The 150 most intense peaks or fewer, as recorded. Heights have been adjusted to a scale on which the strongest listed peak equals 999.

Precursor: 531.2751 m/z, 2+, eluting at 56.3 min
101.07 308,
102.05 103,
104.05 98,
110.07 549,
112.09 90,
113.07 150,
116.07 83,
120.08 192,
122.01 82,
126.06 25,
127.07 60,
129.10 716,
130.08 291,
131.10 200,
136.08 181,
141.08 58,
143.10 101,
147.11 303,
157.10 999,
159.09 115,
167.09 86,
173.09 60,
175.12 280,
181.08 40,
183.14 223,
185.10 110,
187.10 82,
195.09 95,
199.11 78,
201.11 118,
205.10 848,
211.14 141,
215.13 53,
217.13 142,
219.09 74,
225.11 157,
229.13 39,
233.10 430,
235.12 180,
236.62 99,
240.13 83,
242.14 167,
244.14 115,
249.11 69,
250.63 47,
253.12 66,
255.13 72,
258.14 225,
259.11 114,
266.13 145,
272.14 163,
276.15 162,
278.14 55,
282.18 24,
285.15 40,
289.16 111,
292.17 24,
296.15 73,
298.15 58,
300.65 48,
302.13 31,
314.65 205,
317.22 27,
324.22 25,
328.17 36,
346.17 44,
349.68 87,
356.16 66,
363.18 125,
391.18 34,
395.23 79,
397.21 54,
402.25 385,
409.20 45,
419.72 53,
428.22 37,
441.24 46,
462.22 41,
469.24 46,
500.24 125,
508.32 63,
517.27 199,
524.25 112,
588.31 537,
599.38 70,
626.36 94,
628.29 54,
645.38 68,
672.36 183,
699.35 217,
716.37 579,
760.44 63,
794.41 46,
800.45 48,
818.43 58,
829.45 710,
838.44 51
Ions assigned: 175.12 y1, 289.16 y2, 402.25 y3, 517.27 y4, 588.31 y5, 716.37 y6, 829.45 y7, 233.10 b2, 500.24 y4-17, 250.63 y4-17(2+), 699.35 y6-17, 349.68 y6-18(2+), 328.17 b3-18, 205.10 a2, 104.05 imm M, 112.09 imm R-17
Interpretation: TMLQADINR
Confidence: 0.99
Also possible: none
Mass error: +2.0 ppm
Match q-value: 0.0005
Taxon: Campylobacter jejuni
Precursor neutral mass: 1060.536 Da
Order not shown by the fragments: T1-M2

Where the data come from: The biological material was derived from Campylobacter jejuni subsp. jejuni 81116. Conditions of this sample: strain: 81116; genome: CP000814; material: cells; extract: periplasmic proteins (osmotic shock, TCA precipitation); medium: BHI with 5% fetal bovine serum; time: 16-18 h; setting: microaerobic, 37 °C. Proteins were cut into peptides with trypsin. Measurements were performed with Q Exactive as the instrument.